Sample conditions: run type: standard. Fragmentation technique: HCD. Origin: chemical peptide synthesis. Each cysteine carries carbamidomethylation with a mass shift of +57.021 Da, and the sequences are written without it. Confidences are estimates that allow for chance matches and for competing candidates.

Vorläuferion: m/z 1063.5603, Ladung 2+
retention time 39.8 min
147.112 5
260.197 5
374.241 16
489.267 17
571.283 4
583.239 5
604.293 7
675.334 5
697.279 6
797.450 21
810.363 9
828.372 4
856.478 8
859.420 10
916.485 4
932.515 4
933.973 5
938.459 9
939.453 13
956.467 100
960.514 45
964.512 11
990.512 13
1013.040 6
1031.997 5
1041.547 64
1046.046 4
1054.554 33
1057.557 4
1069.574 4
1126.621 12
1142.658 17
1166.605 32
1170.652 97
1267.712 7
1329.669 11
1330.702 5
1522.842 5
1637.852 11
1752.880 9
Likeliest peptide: TPSERLLYPLPPSADDNLK
How sure: very strong, 99%
Modified residues: none; Monoisotopic mass: 2125.1055 Da; Mass error: +0.2 ppm; Bonds covered: 15 of 18; Neutral mass: 2125.106 Da; Residues whose order the peaks leave open: S3-E4, P12-S13
Assignments: 147.112 y(1)+, 260.197 y(2)+, 374.241 y(3)+, 489.267 y(4)+, 571.283 b(5)+, 583.239 int(PPSADD), 604.293 y(5)+, 675.334 y(6)+, 797.450 b(7)+, 856.478 y(15)++, 859.420 y(8)+, 932.515 a(8)+, 933.973 b(17)++, 938.459 y(9)-H2O+, 939.453 y(9)-NH3+, 956.467 y(9)+, 960.514 b(8)+, 964.512 y(17)++, 990.512 b(18)++, 1013.040 y(18)++, 1054.554 precursor-H2O++, 1057.557 b(9)+, 1142.658 a(10)+, 1166.605 y(11)+, 1170.652 b(10)+, 1267.712 b(11)+, 1329.669 y(12)+, 1522.842 b(14)+, 1637.852 b(15)+, 1752.880 b(16)+